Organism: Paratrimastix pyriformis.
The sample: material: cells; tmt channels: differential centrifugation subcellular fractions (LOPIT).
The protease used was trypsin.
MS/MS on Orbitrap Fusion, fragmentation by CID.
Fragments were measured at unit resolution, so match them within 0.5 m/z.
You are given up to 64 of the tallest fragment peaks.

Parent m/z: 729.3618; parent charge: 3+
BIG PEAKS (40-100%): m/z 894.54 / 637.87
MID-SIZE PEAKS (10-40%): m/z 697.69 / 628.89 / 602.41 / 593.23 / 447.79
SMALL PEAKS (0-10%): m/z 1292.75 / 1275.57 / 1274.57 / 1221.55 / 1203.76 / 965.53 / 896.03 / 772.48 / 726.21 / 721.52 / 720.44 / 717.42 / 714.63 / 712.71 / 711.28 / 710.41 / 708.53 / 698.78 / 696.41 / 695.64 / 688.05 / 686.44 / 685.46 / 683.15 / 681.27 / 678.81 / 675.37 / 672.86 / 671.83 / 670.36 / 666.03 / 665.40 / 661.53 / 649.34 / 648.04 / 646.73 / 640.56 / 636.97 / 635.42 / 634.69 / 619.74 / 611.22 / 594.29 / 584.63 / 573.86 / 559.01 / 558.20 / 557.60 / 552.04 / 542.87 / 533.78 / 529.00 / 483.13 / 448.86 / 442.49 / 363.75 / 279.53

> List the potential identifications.
- TASNEATATATTTAPAPAPTQGR [almost certain]

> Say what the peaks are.
363.75 -> y(7)(2+) | 447.79 -> y(9)(2+) | 533.78 -> y(11)(2+) | 558.20 -> y(5) | 559.01 -> y(5) 13C | 584.63 -> y(12)(2+) | 602.41 -> b(13)-H2O(2+) | 637.87 -> b(14)-H2O(2+) | 646.73 -> b(14)(2+) | 675.37 -> b(7) | 686.44 -> b(15)-H2O(2+) | 695.64 -> b(15)(2+) | 708.53 -> y(7)-H2O | 894.54 -> y(9) | 965.53 -> y(10) | 1292.75 -> b(14)

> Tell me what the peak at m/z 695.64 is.
Ion b(15)(2+) is the peak at m/z 695.64: the first 15 residues (TASNEATATATTTAP), charge 2+.